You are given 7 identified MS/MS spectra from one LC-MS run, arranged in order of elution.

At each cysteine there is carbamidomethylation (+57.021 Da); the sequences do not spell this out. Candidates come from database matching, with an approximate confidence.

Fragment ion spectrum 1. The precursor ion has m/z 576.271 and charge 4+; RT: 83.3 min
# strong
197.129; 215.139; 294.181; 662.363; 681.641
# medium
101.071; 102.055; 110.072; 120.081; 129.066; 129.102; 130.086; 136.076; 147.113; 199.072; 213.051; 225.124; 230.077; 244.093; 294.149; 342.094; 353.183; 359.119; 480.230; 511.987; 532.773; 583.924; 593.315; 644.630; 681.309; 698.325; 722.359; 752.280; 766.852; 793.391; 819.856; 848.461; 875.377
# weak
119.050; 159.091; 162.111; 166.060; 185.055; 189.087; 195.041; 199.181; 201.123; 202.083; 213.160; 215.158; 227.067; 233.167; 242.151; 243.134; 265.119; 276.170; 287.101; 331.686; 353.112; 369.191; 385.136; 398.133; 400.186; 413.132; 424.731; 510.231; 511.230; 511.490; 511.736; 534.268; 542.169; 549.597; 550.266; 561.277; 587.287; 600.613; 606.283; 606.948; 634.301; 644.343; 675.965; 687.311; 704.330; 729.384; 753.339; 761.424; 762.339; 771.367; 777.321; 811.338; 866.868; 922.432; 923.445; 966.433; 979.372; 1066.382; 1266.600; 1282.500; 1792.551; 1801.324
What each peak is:
| m/z | ion |
|---|---|
| 147.113 | y1 |
| 294.181 | y2 |
| 662.363 | y5 |
| 331.686 | y5++ |
| 761.424 | y6 |
| 848.461 | y7 |
| 424.731 | y7++ |
| 532.773 | y9++ |
| 1266.600 | y11 |
| 698.325 | y12++ |
| 766.852 | y13++ |
| 587.287 | y15+++ |
| 606.283 | y16+++ |
| 966.433 | y17++ |
| 644.630 | y17+++ |
| 687.311 | y18+++ |
| 243.134 | b2 |
| 129.102 | y1-H2O |
| 130.086 | y1-NH3 |
| 276.170 | y2-H2O |
| 644.343 | y5-H2O |
| 225.124 | b2-H2O |
| 353.183 | b3-H2O |
| 753.339 | b7-NH3 |
| 510.231 | b9-NH3++ |
| 102.055 | a1 |
| 215.139 | a2 |
| 197.129 | VP internal |
| 242.151 | IQ internal |
| 244.093 | QN(deam) internal |
| 101.071 | immonium Q |
| 110.072 | immonium H |
| 120.081 | immonium F |
Sequences that fit: {"EIQN(deam)GNLHESDSESVPRDFK": "very likely, 90%", "EIQNGN(deam)LHESDSESVPRDFK": "long shot, 10%"}
The peaks do not settle the modification site.
Molecular formula: C96H148N28O38 | Bond coverage: 13 of 19 | Residues whose order the peaks leave open: E1-I2, N6-L7, S10-D11, S12-E13, P16-D18

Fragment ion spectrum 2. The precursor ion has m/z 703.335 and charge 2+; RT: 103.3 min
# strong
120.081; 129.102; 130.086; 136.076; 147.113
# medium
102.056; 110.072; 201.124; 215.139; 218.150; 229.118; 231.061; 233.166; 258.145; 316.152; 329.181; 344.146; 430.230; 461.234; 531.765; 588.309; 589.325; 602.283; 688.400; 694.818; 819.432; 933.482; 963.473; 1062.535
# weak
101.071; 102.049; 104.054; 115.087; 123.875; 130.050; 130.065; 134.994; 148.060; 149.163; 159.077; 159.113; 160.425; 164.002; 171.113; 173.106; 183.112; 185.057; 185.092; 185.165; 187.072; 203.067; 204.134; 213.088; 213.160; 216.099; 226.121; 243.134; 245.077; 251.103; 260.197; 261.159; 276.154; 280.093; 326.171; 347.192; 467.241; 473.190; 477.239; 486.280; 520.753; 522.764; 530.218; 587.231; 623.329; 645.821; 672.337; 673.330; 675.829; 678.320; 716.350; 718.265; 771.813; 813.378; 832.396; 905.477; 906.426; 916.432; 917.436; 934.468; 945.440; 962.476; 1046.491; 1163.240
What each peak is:
| m/z | ion |
|---|---|
| 147.113 | y1 |
| 276.154 | y2 |
| 347.192 | y3 |
| 461.234 | y4 |
| 589.325 | y5 |
| 688.400 | y6 |
| 819.432 | y7 |
| 933.482 | y8 |
| 467.241 | y8++ |
| 1062.535 | y9 |
| 531.765 | y9++ |
| 588.309 | y10++ |
| 645.821 | y11++ |
| 231.061 | b2 |
| 344.146 | b3 |
| 473.190 | b4 |
| 587.231 | b5 |
| 718.265 | b6 |
| 945.440 | b8 |
| 129.102 | y1-H2O |
| 130.086 | y1-NH3 |
| 258.145 | y2-H2O |
| 329.181 | y3-H2O |
| 522.764 | y9-H2O++ |
| 203.067 | a2 |
| 316.152 | a3 |
| 917.436 | a8 |
| 694.818 | p-NH3++ |
| 201.124 | DI-CO internal |
| 215.139 | IE-CO internal |
| 229.118 | DI internal |
| 243.134 | IE internal |
| 102.056 | immonium E |
| 104.054 | immonium M |
Sequences that fit: {"DDIENMVKNAEK": "near certain, 99%"}
Molecular formula: C57H96N16O23S | Bond coverage: 11 of 11 | Residues whose order the peaks leave open: none

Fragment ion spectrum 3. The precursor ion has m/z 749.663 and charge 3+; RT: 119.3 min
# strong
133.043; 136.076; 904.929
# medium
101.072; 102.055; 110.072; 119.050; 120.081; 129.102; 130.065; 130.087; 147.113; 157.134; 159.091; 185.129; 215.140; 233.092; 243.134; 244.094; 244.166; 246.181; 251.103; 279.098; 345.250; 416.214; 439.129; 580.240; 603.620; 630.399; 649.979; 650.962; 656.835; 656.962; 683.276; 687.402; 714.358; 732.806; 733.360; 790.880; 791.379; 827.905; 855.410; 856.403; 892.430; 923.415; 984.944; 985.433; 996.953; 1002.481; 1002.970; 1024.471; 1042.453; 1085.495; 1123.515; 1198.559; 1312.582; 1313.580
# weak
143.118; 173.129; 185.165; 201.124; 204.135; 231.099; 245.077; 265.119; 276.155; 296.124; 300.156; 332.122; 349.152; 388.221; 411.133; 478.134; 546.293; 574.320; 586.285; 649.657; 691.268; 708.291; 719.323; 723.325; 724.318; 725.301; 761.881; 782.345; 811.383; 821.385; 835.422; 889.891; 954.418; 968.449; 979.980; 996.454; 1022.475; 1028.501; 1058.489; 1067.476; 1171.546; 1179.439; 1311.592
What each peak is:
| m/z | ion |
|---|---|
| 147.113 | y1 |
| 246.181 | y2 |
| 345.250 | y3 |
| 173.129 | y3++ |
| 630.399 | y5 |
| 790.880 | y14++ |
| 856.403 | y15++ |
| 904.929 | y16++ |
| 603.620 | y16+++ |
| 984.944 | y17++ |
| 656.962 | y17+++ |
| 1042.453 | y18++ |
| 279.098 | b2 |
| 439.129 | b3 |
| 129.102 | y1-H2O |
| 130.087 | y1-NH3 |
| 251.103 | a2 |
| 411.133 | a3 |
| 133.043 | immonium C(cam) |
| 136.076 | immonium Y |
| 159.091 | immonium W |
| 791.379 | y14++ 13C |
Sequences that fit: {"YDCPMDSSSSRDTDWVVVK": "near certain, 99%"}
Molecular formula: C94H143N25O35S2 | Bond coverage: 9 of 18 | Residues whose order the peaks leave open: D6-D14, W15-V16

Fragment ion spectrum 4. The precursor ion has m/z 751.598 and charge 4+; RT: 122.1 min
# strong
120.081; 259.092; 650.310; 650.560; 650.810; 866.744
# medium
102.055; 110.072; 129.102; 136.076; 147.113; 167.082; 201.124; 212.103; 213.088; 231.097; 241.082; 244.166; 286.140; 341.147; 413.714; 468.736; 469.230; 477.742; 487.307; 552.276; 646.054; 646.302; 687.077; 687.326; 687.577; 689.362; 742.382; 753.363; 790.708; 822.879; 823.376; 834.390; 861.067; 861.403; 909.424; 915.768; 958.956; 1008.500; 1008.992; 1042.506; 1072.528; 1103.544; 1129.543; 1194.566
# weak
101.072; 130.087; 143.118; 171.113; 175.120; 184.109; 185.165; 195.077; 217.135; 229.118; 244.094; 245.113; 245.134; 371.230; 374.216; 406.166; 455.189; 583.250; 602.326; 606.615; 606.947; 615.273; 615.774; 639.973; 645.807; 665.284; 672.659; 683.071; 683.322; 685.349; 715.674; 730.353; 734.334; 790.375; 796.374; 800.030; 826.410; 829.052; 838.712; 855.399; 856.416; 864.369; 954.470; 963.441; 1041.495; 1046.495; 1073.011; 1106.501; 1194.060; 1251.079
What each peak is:
| m/z | ion |
|---|---|
| 175.120 | y1 |
| 374.216 | y3 |
| 487.307 | y4 |
| 602.326 | y5 |
| 689.362 | y6 |
| 826.410 | y7 |
| 413.714 | y7++ |
| 954.470 | y8 |
| 477.742 | y8++ |
| 615.273 | y10++ |
| 909.424 | y15++ |
| 606.615 | y15+++ |
| 958.956 | y16++ |
| 1008.500 | y17++ |
| 672.659 | y17+++ |
| 1072.528 | y18++ |
| 1129.543 | y19++ |
| 753.363 | y19+++ |
| 1194.060 | y20++ |
| 796.374 | y20+++ |
| 1251.079 | y21++ |
| 834.390 | y21+++ |
| 866.744 | y22+++ |
| 650.310 | y22++++ |
| 915.768 | y23+++ |
| 687.077 | y23++++ |
| 259.092 | b2 |
| 406.166 | b3 |
| 468.736 | y8-H2O++ |
| 469.230 | y8-NH3++ |
| 241.082 | b2-H2O |
| 102.055 | a1 |
| 231.097 | a2 |
| 341.147 | PNE internal |
| 455.189 | PNEN internal |
| 583.250 | PNENQ internal |
| 101.072 | immonium Q |
| 110.072 | immonium H |
| 120.081 | immonium F |
| 606.947 | y15+++ 13C |
| 615.774 | y10++ 13C |
| 650.560 | y22++++ 13C |
| 650.810 | y22++++ 13C2 |
| 687.326 | y23++++ 13C |
| 687.577 | y23++++ 13C2 |
| 1194.566 | y20++ 13C |
Sequences that fit: {"EEFPNENQVVFARVDCDQHSDIAQR": "near certain, 99%"}
Molecular formula: C126H191N39O45S | Bond coverage: 17 of 24 | Residues whose order the peaks leave open: F11-D15, C16-D17, A23-Q24

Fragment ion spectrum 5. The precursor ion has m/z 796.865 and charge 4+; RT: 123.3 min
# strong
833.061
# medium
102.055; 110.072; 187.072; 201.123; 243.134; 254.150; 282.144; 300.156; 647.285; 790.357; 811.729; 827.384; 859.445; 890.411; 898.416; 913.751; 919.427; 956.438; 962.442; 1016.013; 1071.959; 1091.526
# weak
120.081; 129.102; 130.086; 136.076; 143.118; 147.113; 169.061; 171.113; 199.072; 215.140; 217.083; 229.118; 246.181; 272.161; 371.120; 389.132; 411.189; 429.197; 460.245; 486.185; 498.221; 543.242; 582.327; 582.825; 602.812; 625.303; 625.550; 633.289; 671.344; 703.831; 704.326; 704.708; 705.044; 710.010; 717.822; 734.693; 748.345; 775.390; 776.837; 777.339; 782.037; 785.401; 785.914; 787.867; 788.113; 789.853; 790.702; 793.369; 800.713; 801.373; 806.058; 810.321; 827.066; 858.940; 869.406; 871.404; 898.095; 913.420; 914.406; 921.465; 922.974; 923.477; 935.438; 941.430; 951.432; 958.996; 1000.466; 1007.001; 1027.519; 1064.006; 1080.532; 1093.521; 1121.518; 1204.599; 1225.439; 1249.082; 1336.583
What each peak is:
| m/z | ion |
|---|---|
| 147.113 | y1 |
| 460.245 | y8++ |
| 1091.526 | y10 |
| 1204.599 | y11 |
| 602.812 | y11++ |
| 671.344 | y12++ |
| 1064.006 | y18++ |
| 1121.518 | y19++ |
| 800.713 | y21+++ |
| 1249.082 | y22++ |
| 833.061 | y22+++ |
| 871.404 | y23+++ |
| 890.411 | y24+++ |
| 919.427 | y25+++ |
| 962.442 | y26+++ |
| 187.072 | b2 |
| 300.156 | b3 |
| 429.197 | b4 |
| 956.438 | b26+++ |
| 129.102 | y1-H2O |
| 130.086 | y1-NH3 |
| 169.061 | b2-H2O |
| 282.144 | b3-H2O |
| 411.189 | b4-H2O |
| 498.221 | b5-H2O |
| 102.055 | a1 |
| 272.161 | a3 |
| 143.118 | GI-CO internal |
| 171.113 | GI internal |
| 199.072 | ES-H2O internal |
| 215.140 | IE-CO internal |
| 217.083 | ES internal |
| 243.134 | IE internal |
| 389.132 | ESGD internal |
| 486.185 | PGTDD internal |
| 110.072 | immonium H |
| 120.081 | immonium F |
| 136.076 | immonium Y |
Sequences that fit: {"EGIESGDPGTDDGRFYFHLGDAM(ox)QRVGNK": "near certain, 99%"}
Molecular formula: C135H202N40O48S | Bond coverage: 15 of 28 | Residues whose order the peaks leave open: E1-G2, G9-T10, D12-F17, G20-D21, A22-V26, G27-N28

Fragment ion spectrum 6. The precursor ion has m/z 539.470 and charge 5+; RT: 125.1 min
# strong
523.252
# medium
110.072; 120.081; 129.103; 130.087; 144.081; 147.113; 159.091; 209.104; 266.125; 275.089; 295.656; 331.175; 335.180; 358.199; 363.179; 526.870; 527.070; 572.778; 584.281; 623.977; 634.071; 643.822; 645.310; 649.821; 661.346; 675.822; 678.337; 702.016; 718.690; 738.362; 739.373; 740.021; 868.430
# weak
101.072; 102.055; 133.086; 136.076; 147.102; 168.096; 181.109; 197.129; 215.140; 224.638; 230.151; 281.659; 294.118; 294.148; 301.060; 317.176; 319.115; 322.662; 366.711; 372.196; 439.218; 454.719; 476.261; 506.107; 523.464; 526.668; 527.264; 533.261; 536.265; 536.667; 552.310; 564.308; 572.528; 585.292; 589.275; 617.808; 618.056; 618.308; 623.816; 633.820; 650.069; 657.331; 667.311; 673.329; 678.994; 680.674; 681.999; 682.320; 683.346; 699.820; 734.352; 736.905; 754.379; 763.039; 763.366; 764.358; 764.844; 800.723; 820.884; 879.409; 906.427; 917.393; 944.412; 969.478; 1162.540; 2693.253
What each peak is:
| m/z | ion |
|---|---|
| 147.113 | y1 |
| 294.148 | y2 |
| 536.265 | y4 |
| 879.409 | y7 |
| 675.822 | y10++ |
| 645.310 | y16+++ |
| 678.337 | y17+++ |
| 702.016 | y18+++ |
| 740.021 | y19+++ |
| 363.179 | b4 |
| 476.261 | b5 |
| 295.656 | b6++ |
| 661.346 | b7 |
| 331.175 | b7++ |
| 763.039 | b21+++ |
| 800.723 | b22+++ |
| 129.103 | y1-H2O |
| 130.087 | y1-NH3 |
| 230.151 | y2-CH4SO |
| 643.822 | y10-CH4SO++ |
| 667.311 | y10-NH3++ |
| 322.662 | b7-NH3++ |
| 372.196 | b8-NH3++ |
| 335.180 | a4 |
| 526.668 | p-CH4SO^5 |
| 266.125 | GAH internal |
| 102.055 | immonium E |
| 110.072 | immonium H |
| 159.091 | immonium W |
| 526.870 | p-CH4SO^5 13C |
| 527.070 | p-CH4SO^5 13C2 |
| 763.366 | b21+++ 13C |
Sequences that fit: {"PGAHINAVGASRPDWRELDDELM(ox)K": "very likely, 90%"}
Molecular formula: C115H181N35O38S | Bond coverage: 11 of 23 | Residues whose order the peaks leave open: P1-H4, G9-D14, W15-E17, L18-D20

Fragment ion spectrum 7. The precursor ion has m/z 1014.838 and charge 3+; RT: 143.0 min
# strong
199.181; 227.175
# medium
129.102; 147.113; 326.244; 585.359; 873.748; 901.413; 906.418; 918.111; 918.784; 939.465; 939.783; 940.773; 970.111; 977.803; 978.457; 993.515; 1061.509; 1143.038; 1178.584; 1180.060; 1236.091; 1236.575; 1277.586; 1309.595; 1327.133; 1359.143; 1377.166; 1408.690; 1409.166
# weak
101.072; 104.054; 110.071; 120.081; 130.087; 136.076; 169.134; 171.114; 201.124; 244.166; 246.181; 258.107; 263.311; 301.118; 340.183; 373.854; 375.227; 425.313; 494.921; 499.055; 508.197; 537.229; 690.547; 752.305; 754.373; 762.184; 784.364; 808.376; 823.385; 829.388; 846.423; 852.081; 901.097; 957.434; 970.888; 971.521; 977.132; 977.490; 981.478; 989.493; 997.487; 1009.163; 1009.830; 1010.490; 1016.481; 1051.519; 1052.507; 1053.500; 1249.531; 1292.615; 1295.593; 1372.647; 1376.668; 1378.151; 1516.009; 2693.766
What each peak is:
| m/z | ion |
|---|---|
| 147.113 | y1 |
| 754.373 | y13++ |
| 989.493 | y17++ |
| 1061.509 | y19++ |
| 1143.038 | y20++ |
| 1178.584 | y21++ |
| 1236.091 | y22++ |
| 1309.595 | y23++ |
| 1359.143 | y24++ |
| 1408.690 | y25++ |
| 227.175 | b2 |
| 326.244 | b3 |
| 425.313 | b4 |
| 846.423 | b15++ |
| 129.102 | y1-H2O |
| 130.087 | y1-NH3 |
| 1277.586 | y11-NH3 |
| 1052.507 | y19-H2O++ |
| 1327.133 | y24-CH4SO++ |
| 1376.668 | y25-CH4SO++ |
| 199.181 | a2 |
| 1009.163 | p-NH3+++ |
| 201.124 | VT internal |
| 101.072 | immonium Q |
| 104.054 | immonium M |
| 136.076 | immonium Y |
| 1377.166 | y25-CH4SO++ 13C |
Sequences that fit: {"IIVVM(ox)DAYGSELVERGQRCGVEVTSMK": "very likely, 90%"}
Molecular formula: C128H216N36O43S3 | Bond coverage: 11 of 26 | Residues whose order the peaks leave open: G9-S10, E11-E14, G16-M26

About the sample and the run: The material is from Homo sapiens. Protease: trypsin. Spectra were acquired by HCD fragmentation.